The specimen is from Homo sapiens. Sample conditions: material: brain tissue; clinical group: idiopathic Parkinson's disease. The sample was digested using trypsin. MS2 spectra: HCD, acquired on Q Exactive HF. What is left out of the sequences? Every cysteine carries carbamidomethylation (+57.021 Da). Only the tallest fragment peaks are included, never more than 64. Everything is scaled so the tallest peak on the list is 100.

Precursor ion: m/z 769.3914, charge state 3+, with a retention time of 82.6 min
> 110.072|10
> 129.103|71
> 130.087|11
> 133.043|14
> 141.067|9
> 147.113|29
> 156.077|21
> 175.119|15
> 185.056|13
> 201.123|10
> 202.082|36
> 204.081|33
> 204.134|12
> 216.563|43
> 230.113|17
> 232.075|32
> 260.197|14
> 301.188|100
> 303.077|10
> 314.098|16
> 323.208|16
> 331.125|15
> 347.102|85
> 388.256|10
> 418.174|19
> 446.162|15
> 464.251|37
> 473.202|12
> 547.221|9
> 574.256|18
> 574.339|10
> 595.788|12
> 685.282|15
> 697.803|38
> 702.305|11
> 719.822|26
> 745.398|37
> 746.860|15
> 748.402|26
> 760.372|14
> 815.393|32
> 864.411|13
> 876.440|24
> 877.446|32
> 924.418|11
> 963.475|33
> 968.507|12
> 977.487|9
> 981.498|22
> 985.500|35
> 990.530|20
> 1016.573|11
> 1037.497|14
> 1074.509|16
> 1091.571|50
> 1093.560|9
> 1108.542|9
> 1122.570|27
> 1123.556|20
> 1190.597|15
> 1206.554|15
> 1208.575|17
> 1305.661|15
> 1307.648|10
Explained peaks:
985.500  y9
815.393  y7
981.498  y18++
156.077  y1
574.256  y5
1208.575  b11
685.282  y6-NH3
595.788  b11-H2O++
473.202  y4
702.305  y6
110.072  imm(H)
Sequence: ESKPPKPADEEIGIIQTSTEH
Confidence in the match: 90%
Mods: none
Elemental formula: C99H160N26O37
Intensity explained: 14%
Bonds covered: 8 of 20
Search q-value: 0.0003
Protein match: Microtubule-associated protein 2 (MAP2, P11137)
Position in protein: 459-479
Measured neutral mass: 2305.152 Da
Peptide ends: one end was not made by the enzyme